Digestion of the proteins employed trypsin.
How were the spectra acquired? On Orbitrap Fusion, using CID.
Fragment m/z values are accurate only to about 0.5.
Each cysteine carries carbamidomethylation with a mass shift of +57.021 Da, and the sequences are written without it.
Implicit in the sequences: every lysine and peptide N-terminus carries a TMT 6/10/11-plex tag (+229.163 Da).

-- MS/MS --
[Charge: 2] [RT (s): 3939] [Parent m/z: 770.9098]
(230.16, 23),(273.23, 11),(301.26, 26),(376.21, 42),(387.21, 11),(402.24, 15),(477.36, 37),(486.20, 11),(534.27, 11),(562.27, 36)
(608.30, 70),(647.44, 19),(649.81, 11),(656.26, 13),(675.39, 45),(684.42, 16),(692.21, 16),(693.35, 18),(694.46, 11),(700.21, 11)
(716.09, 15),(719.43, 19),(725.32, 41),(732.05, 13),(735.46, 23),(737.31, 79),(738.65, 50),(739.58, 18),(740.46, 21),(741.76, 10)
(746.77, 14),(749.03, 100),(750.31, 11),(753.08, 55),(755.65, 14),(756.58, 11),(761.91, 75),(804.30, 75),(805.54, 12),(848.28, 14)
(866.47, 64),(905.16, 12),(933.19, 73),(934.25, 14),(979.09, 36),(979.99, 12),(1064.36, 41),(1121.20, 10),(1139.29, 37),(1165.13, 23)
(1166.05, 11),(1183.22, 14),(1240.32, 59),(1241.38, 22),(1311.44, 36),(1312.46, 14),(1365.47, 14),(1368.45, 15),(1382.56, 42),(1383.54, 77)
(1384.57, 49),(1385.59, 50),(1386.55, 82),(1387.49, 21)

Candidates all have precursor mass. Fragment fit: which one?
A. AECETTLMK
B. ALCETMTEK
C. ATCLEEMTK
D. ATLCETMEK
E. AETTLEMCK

C
The b and y ions that match come to 5 for A, 6 for B, 16 for C, 11 for D and 4 for E.

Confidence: 0.99
What each peak is: [(376.21, "y1"), (477.36, "y2"), (608.30, "y3"), (737.31, "y4"), (866.47, "y5"), (1139.29, "y7"), (1240.32, "y8"), (301.26, "b1"), (402.24, "b2"), (562.27, "b3"), (675.39, "b4"), (804.30, "b5"), (933.19, "b6"), (1064.36, "b7"), (848.28, "y5-H2O"), (273.23, "a1"), (534.27, "a3"), (761.91, "parent-H2O++"), (934.25, "b6 iso1"), (1241.38, "y8 iso1")]